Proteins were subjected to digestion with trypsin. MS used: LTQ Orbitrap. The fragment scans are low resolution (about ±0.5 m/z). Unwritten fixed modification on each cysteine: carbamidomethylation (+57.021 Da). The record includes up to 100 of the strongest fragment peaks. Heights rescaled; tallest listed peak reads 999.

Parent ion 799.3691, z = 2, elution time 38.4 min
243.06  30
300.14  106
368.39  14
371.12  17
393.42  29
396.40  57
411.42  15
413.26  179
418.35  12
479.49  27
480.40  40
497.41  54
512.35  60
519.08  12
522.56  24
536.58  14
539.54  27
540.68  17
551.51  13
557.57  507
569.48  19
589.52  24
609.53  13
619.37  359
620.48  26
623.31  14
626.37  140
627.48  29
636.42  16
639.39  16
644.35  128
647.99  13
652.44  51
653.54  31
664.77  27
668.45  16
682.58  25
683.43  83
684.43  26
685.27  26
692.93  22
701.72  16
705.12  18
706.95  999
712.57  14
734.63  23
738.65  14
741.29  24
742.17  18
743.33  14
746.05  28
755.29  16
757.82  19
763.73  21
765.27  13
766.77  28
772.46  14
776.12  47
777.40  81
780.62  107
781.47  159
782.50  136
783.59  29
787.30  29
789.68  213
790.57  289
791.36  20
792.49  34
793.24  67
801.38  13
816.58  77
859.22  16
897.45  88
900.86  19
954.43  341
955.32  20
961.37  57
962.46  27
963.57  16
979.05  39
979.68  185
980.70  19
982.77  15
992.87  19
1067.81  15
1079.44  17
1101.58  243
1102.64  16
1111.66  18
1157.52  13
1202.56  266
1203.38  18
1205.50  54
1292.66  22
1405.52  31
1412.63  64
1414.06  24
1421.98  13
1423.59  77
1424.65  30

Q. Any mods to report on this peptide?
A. Negative.

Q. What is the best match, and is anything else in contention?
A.
* ANPITFGDYPESMR, probability 0.99

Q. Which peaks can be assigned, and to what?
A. y_3 at 393.42; y_5 at 619.37; y_7 at 897.45; y_8 at 954.43; y_9 at 1101.58; y_10 at 1202.56; y_12 at 1412.63; y_12^2 at 706.95; b_4 at 396.40; b_5 at 497.41; b_6 at 644.35; b_8 at 816.58; b_9 at 979.68; b_11 at 1205.50; b_12 at 1292.66; b_13 at 1423.59; b_5-18 at 479.49; b_5-17 at 480.40; b_6-18 at 626.37; b_7-18 at 683.43; b_9-18 at 961.37; precursor-18^2 at 790.57; y_5+i at 620.48; y_8+i at 955.32; b_9+i at 980.70; y_9+i at 1102.64; y_10+i at 1203.38; b_13+i at 1424.65

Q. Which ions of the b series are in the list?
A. b4, b5, b6, b8, b9, b11, b12 and b13.

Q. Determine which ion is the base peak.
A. At m/z 706.95 the ion is y_12^2, which denotes the last 12 residues (PITFGDYPESMR), charge 2+.